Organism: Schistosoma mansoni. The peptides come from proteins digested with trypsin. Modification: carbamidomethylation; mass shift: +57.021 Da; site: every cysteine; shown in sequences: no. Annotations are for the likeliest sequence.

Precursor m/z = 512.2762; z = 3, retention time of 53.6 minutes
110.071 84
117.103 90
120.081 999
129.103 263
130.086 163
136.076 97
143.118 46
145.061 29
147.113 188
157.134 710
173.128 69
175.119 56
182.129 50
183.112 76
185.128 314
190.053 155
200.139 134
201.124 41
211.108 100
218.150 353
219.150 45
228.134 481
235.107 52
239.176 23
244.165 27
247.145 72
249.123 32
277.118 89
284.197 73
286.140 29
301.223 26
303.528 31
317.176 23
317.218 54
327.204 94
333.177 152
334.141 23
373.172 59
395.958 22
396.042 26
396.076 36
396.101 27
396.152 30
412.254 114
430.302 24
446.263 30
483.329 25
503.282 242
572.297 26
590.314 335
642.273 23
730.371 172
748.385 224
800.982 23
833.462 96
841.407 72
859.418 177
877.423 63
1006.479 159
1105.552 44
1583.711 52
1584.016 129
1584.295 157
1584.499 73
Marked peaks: {"120.08": "immonium F", "129.10": "y(1)-H2O", "130.09": "y(1)-NH3", "145.06": "internal SG", "147.11": "y(1)", "157.13": "a(2)", "185.13": "b(2)", "200.14": "y(2)-H2O", "201.12": "y(2)-NH3", "218.15": "y(2)", "219.15": "internal VF-CO", "228.13": "internal VQ", "247.15": "internal VF", "249.12": "internal FE-CO", "277.12": "internal FE", "284.20": "b(3)", "286.14": "internal GID", "327.20": "internal VQV", "333.18": "y(3)", "334.14": "internal FEG", "373.17": "internal SGID", "412.25": "b(4)", "446.26": "y(4)", "503.28": "y(5)", "590.31": "y(6)", "730.37": "y(8)-H2O", "748.39": "y(8)", "859.42": "y(9)-H2O", "877.42": "y(9)", "1006.48": "y(10)-H2O", "1105.55": "y(11)-H2O"}
Proposed peptides:
  AIVQVFEGTSGIDAK [very high, 99%]
Molecular formula: C68H111N17O23
Error: +1.9 ppm
Explained intensity: 76%